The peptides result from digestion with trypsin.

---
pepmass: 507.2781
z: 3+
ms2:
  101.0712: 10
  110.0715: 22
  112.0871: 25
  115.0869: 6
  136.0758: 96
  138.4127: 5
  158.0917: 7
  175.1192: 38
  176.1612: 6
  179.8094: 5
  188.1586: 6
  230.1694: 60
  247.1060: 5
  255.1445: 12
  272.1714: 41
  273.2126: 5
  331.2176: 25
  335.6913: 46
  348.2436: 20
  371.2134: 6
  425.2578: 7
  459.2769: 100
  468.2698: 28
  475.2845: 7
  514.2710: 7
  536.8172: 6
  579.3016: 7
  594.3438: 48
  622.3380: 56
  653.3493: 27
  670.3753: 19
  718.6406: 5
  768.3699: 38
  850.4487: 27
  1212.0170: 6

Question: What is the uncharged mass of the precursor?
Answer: Using (m/z − 1.00728) × 3, the mass is 1518.812 Da.

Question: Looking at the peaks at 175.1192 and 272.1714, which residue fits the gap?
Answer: The gap comes to 97.0522. The residue that fits is proline (P), residue mass 97.0528.

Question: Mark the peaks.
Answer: 175.12 = y_1 +R; 272.17 = y_2 +P; 670.38 = y_6; 335.69 = y_6++; 331.22 = b_1 +(tmt)-T; 459.28 = b_2 +Q; 622.34 = b_3 +Y; 850.45 = b_5 +ID; 158.09 = y_1-NH3; 255.14 = y_2-NH3; 468.27 = y_4-NH3; 653.35 = y_6-NH3; 768.37 = y_7-NH3; 594.34 = a_3; 101.07 = imm(Q); 112.09 = imm(R-NH3); 136.08 = imm(Y); 230.17 = tag ion

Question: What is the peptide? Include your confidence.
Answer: (tmt)-TQYIDGQGRPR
Est. probability: 99%
Runners-up: nothing close

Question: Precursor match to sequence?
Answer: m/z calculated: 507.2775. Resulting error: +1.2 ppm.

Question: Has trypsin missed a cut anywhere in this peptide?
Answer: It has none.

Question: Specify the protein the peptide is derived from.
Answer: Calcium/calmodulin-dependent protein kinase type II subunit beta (CAMK2B, Q13554), residues 623 to 633; it is shared, with other genes numbering 1.

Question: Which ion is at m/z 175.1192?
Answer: That peak, m/z 175.1192, is y_1: the last residue (R), charge 1+.